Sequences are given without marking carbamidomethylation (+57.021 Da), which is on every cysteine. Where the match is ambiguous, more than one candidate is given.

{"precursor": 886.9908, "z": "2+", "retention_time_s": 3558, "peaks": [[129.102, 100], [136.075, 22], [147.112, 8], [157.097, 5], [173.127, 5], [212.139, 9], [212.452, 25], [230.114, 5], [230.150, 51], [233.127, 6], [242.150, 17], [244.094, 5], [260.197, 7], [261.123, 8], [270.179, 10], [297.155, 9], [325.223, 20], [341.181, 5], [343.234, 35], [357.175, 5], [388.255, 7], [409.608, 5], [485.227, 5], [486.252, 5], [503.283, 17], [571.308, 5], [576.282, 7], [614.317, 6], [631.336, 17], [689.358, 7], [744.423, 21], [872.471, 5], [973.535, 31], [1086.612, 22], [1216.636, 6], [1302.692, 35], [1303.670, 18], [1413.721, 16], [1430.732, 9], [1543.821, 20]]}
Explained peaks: no assignments
First choice: no peptide assigned
Precursor neutral mass: 1771.967 Da

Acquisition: The sample derives from Hyphomicrobium sp. MC8b. Recorded for this sample: strain: MC8b; material: cells; medium: mineral minimal medium; time: exponential phase; genome: PRJEB40967. Digestion: trypsin. Measured on Q Exactive HF.